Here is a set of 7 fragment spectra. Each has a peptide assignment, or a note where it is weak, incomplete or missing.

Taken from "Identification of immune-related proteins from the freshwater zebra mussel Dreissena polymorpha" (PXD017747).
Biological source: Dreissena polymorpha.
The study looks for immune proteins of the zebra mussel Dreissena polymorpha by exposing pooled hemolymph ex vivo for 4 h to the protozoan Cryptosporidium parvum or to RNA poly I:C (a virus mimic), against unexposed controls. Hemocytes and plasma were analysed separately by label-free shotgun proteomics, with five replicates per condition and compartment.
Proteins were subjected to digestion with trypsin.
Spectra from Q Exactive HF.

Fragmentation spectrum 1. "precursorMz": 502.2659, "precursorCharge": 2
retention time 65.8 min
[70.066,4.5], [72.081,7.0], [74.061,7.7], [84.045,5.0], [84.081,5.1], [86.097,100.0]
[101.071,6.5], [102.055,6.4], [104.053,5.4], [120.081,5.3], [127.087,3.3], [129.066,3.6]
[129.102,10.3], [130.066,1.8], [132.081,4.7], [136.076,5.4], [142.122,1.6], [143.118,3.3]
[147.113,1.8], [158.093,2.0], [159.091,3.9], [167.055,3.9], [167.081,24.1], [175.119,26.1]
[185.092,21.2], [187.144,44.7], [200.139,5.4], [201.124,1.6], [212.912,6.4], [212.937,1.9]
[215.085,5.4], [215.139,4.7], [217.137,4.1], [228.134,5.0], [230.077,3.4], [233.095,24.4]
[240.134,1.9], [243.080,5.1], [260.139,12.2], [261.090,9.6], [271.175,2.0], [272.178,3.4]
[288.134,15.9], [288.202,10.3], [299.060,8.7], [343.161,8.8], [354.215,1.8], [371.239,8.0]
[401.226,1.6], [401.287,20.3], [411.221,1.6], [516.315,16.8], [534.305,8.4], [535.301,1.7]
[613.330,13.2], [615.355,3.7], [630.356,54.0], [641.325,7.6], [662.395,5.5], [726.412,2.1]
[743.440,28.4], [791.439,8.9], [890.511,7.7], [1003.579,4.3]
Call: EMINDLLR, firm
Share of listed intensity explained: 54% | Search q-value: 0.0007 | Observed mass: 1002.517 Da
Peak labels: Imm-E-H2O = 84.05, Imm-L/I = 86.10, a1 = 102.06, Imm-M = 104.05, y1-NH3 = 158.09, y1 = 175.12, int(IN-CO) = 200.14, int(IN) = 228.13, int(ND) = 230.08, a2 = 233.10, b2-H2O = 243.08, b2 = 261.09, y2-NH3 = 271.18, y2 = 288.20, int(IND) = 343.16, y3 = 401.29, y4 = 516.32, y5-NH3 = 613.33, y5 = 630.36, y6-NH3 = 726.41, y6 = 743.44
Apparently also in the isolation window: TLTWLVEKYPVR, charge 3, m/z 502.29; its peaks: b2 = 215.14, y3 = 371.24, y4 = 534.31, y5 = 662.40, y6 = 791.44, y7 = 890.51

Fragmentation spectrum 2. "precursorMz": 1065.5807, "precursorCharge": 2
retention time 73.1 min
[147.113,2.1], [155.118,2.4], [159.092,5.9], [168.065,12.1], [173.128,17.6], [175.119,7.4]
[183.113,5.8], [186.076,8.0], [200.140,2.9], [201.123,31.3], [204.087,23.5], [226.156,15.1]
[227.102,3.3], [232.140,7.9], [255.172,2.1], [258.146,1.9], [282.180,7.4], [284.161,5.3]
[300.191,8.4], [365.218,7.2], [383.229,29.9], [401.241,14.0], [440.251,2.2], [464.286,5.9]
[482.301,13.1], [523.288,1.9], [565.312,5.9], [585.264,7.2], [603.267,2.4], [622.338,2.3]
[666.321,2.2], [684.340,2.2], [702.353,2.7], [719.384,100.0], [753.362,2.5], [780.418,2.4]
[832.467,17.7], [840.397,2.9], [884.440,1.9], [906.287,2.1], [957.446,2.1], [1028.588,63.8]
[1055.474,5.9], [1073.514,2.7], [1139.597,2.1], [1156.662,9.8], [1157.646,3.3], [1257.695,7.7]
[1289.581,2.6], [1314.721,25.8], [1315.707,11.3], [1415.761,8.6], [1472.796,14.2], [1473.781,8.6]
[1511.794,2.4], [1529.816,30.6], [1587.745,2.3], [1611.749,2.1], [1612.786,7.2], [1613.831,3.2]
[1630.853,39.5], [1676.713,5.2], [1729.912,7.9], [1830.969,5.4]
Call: TVVTVTGGTGTQPVLPGSFVGR, firm
Share of listed intensity explained: 72% | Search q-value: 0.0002 | Observed mass: 2129.147 Da
Peak labels: a2 = 173.13, y1 = 175.12, b2-H2O = 183.11, b2 = 201.12, y2 = 232.14, int(VTG) = 258.15, b3-H2O = 282.18, b3 = 300.19, b4-H2O = 383.23, b4 = 401.24, int(PVLPG) = 464.29, b5-H2O = 482.30, y5 = 565.31, y7-NH3 = 702.35, y7 = 719.38, y8 = 832.47, y10 = 1028.59, y12 = 1257.70, y13 = 1314.72, y14 = 1415.76, y15 = 1472.80, y16-H2O = 1511.79, y16 = 1529.82, y17-NH3 = 1613.83, y17 = 1630.85, y18 = 1729.91, y19 = 1830.97

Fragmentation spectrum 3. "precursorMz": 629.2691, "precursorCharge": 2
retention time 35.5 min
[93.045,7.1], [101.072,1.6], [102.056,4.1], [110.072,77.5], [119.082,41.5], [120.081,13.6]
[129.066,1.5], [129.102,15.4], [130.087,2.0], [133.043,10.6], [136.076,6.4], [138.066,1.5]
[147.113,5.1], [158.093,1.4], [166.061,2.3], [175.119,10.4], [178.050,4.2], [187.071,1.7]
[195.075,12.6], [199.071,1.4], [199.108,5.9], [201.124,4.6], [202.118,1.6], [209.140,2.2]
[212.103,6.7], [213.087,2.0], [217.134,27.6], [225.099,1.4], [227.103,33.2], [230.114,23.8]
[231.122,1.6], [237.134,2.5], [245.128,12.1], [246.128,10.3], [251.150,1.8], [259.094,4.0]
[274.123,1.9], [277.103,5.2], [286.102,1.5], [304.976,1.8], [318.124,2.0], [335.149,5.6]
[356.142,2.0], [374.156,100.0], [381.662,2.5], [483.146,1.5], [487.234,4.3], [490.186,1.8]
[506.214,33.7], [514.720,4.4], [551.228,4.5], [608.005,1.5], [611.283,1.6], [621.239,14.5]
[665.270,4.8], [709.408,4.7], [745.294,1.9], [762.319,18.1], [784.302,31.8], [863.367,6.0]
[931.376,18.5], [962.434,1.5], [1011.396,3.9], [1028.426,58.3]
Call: TQPFYDGNC[Carbamidomethyl]R, firm
Share of listed intensity explained: 36% | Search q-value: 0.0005 | Observed mass: 1256.524 Da
Peak labels: Imm-Q = 101.07, Imm-F = 120.08, Imm-C(cam) = 133.04, Imm-Y = 136.08, y1-NH3 = 158.09, y1 = 175.12, a2 = 202.12, b2-H2O = 212.10, b2-NH3 = 213.09, b2 = 230.11, y2-NH3 = 318.12, y2 = 335.15, y4 = 506.21, y8(2+) = 514.72, y5 = 621.24, y6 = 784.30, y7 = 931.38, y8-NH3 = 1011.40, y8 = 1028.43

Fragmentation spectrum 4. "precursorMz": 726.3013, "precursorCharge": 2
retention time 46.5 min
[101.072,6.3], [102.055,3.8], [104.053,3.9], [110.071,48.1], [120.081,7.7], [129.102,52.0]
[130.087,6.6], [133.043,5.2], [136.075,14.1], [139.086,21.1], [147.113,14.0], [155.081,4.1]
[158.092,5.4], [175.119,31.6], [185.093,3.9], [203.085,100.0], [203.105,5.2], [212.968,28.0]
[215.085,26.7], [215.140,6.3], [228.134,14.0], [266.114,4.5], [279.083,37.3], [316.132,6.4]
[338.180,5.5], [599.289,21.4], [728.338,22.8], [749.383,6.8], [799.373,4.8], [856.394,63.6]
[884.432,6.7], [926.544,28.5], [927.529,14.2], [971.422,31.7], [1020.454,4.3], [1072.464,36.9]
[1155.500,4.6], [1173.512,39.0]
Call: MM[Oxidation]TTDGAEFNYR, tentative; or M[Oxidation]MTTDGAEFNYR, tentative
Same sequence; the site is what is uncertain.
Observed mass: 1450.588 Da
Peak labels for the first candidate: Imm-E = 102.06, Imm-M = 104.05, Imm-F = 120.08, Imm-Y = 136.08, y1-NH3 = 158.09, y1 = 175.12, b2-CH4SO = 215.09, b2 = 279.08, b3-CH4SO = 316.13, y2 = 338.18, y4 = 599.29, y5 = 728.34, y6 = 799.37, y7 = 856.39, y8 = 971.42, y9 = 1072.46, y10-H2O = 1155.50, y10 = 1173.51

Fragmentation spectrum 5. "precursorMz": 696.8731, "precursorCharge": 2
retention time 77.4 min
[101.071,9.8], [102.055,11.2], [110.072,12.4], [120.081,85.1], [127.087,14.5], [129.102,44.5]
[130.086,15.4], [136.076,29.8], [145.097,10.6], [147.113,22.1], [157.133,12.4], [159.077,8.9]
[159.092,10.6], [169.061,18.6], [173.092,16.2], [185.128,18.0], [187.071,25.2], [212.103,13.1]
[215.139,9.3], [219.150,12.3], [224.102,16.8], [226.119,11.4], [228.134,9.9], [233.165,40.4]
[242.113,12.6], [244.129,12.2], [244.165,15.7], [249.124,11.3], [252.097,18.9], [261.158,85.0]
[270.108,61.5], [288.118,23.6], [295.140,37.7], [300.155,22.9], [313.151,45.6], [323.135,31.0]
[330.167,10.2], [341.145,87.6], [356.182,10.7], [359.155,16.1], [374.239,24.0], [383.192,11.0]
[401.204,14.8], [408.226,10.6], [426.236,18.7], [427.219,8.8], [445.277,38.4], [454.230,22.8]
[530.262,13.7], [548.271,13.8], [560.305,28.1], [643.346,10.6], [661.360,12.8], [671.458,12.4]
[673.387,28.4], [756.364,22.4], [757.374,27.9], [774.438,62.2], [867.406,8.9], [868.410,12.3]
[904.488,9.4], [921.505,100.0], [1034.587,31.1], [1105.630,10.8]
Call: EGTALFTLDALNK, firm
Share of listed intensity explained: 65% | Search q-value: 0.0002 | Observed mass: 1391.732 Da
Peak labels: a1 = 102.06, Imm-F = 120.08, y1-H2O = 129.10, y1-NH3 = 130.09, int(TA-CO) = 145.10, y1 = 147.11, int(AL-CO) = 157.13, a2 = 159.08, b2-H2O = 169.06, int(TA) = 173.09, int(AL) = 185.13, b2 = 187.07, int(TL) = 215.14, int(LN) = 228.13, y2-NH3 = 244.13, int(FT) = 249.12, y2 = 261.16, b3-H2O = 270.11, b3 = 288.12, int(LDA) = 300.16, int(TLD) = 330.17, b4-H2O = 341.15, b4 = 359.16, y3 = 374.24, int(TLDA) = 401.20, y4 = 445.28, b5-H2O = 454.23, y5 = 560.31, y6 = 673.39, y7 = 774.44, y8 = 921.51, y9 = 1034.59, y10 = 1105.63

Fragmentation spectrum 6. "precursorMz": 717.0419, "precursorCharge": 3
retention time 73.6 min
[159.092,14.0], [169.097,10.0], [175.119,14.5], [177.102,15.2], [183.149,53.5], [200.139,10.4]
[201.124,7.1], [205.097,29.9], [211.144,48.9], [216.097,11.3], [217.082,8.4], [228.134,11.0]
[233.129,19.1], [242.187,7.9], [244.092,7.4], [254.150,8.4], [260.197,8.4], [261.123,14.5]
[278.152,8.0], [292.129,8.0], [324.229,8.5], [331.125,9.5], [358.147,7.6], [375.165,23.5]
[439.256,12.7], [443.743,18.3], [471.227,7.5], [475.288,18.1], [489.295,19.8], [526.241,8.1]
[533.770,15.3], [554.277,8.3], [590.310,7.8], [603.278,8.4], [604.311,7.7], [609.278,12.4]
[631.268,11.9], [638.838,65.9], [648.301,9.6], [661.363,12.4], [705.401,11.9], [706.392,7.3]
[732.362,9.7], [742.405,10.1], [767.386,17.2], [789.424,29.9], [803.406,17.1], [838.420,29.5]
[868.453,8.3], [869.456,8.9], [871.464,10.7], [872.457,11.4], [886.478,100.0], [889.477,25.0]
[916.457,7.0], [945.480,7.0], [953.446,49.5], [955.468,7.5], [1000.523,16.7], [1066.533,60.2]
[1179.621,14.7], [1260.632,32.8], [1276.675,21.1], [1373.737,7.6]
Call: FGSENIKLPYNPAGWNTLK, firm
Share of listed intensity explained: 39% | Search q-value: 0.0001 | Observed mass: 2148.104 Da
Peak labels: Imm-W = 159.09, a2 = 177.10, b2 = 205.10, y2-H2O = 242.19, y2 = 260.20, b3 = 292.13, int(SEN) = 331.13, int(PYN) = 375.17, y8(2+) = 443.74, y4 = 475.29, int(PAGWN) = 526.24, b6-NH3 = 631.27, b6 = 648.30, y5 = 661.36, y13-H2O(2+) = 742.41, y7 = 789.42, y8-NH3 = 869.46, b8-H2O = 871.46, b8-NH3 = 872.46, y8 = 886.48, b8 = 889.48, y9 = 1000.52, y11 = 1260.63

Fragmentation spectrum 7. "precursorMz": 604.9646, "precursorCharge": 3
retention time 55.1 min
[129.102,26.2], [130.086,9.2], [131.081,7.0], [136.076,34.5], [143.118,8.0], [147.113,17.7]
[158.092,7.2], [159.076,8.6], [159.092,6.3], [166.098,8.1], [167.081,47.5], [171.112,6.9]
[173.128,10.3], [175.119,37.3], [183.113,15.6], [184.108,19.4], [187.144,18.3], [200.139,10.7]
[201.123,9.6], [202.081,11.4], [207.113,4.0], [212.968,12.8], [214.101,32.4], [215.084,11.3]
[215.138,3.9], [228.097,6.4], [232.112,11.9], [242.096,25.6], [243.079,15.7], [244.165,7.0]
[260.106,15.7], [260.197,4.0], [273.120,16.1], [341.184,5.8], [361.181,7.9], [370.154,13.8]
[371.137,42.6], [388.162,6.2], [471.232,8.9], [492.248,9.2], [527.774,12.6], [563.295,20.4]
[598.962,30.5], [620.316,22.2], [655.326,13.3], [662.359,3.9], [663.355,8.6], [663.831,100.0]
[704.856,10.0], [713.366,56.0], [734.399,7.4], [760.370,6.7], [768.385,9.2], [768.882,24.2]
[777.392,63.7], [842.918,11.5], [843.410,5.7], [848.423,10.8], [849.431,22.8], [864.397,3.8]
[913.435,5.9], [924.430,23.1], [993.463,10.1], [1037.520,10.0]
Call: QMQVSNALFNYRGER, firm
Share of listed intensity explained: 62% | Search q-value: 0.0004 | Observed mass: 1811.872 Da
Peak labels: Imm-Y = 136.08, y1-NH3 = 158.09, y1 = 175.12, int(SN) = 202.08, a2 = 232.11, b2-H2O = 242.10, b2-NH3 = 243.08, b2 = 260.11, int(SNA) = 273.12, y3 = 361.18, b3-H2O = 370.15, b3-NH3 = 371.14, b3 = 388.16, y7(2+) = 471.23, y8(2+) = 527.77, y9(2+) = 563.30, precursor-H2O(3+) = 598.96, y10(2+) = 620.32, y11-NH3(2+) = 655.33, y11(2+) = 663.83, y12-NH3(2+) = 704.86, y12(2+) = 713.37, y13-H2O(2+) = 768.39, y13-NH3(2+) = 768.88, y13(2+) = 777.39, y14(2+) = 842.92, y7-NH3 = 924.43, y8-NH3 = 1037.52